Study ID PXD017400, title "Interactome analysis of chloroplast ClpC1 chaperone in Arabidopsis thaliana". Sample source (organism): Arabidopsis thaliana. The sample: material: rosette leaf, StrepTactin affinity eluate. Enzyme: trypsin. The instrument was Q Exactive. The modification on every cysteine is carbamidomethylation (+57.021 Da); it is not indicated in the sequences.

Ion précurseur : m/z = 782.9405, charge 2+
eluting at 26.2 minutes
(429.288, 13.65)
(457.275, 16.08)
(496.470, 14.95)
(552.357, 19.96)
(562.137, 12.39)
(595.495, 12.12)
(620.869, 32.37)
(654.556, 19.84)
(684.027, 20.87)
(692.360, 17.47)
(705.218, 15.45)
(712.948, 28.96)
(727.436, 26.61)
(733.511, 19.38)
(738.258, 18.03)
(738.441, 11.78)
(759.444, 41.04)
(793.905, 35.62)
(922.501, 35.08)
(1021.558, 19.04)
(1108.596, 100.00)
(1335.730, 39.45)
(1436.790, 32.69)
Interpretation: KTGGISVYPLTSSVR (90%)
Calculated monoisotopic mass: 1563.8621 Da; Mass error: +2.8 ppm; Backbone bonds with an ion: 6 of 14; Precursor neutral mass: 1563.866 Da; Order not shown by the fragments: G3-I5, P9-R15
Assigned peaks: y10 (1108.60), y7 (759.44), y13 (1335.73), y8 (922.50), y14 (1436.79), y9 (1021.56), b5 (457.28)